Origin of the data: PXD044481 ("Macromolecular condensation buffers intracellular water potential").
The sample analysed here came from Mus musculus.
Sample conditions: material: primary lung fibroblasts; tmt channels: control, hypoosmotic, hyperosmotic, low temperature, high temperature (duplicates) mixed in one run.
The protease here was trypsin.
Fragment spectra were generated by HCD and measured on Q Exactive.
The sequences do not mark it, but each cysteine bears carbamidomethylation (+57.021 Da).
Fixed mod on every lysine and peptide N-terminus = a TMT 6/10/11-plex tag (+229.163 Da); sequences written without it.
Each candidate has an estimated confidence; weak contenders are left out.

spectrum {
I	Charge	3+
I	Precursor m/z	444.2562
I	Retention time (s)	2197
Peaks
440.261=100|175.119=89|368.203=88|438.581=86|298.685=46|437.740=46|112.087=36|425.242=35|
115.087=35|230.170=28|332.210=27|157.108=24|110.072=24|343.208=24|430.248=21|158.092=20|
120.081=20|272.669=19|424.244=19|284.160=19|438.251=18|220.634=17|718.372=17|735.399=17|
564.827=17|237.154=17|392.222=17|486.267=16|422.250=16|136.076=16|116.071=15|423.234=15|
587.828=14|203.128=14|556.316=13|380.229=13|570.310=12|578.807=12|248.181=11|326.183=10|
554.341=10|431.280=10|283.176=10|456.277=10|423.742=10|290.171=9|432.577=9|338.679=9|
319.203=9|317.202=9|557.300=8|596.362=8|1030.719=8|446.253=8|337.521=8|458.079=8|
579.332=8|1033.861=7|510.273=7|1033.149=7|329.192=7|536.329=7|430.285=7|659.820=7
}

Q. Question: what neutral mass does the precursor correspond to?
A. The value is 1329.747 Da, the product of (m/z − 1.00728) and 3.

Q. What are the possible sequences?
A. SRFDRPPAR
Estimated confidence: 99%

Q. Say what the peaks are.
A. 112.087 (immonium R-NH3), 120.081 (immonium F), 157.108 (y1-H2O), 158.092 (y1-NH3), 175.119 (y1), 220.634 (y4^2+), 230.170 (cleaved tag), 237.154 (b2^2+), 290.171 (y5-NH3^2+), 298.685 (y5^2+), 317.202 (b1), 326.183 (y3-NH3), 343.208 (y3), 368.203 (b4^2+), 422.250 (y4-H2O), 423.234 (y4-NH3), 437.740 (b5-NH3^2+), 438.251 (p-H2O^3+), 438.581 (p-NH3^3+), 440.261 (y4), 446.253 (b5^2+), 456.277 (b2-NH3), 486.267 (b6-NH3^2+), 570.310 (b8-NH3^2+), 579.332 (y5-NH3), 596.362 (y5), 718.372 (b4-NH3), 735.399 (b4)

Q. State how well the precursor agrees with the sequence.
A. theoretical_mz=444.2562; error=-0.1 ppm.

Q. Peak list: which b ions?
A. b1, b2, b4 and b5.

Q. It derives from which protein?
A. Serine/arginine-rich splicing factor 7 (Srsf7, Q8BL97), residues 118 to 126.

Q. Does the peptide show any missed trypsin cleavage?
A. n = 1; after R2.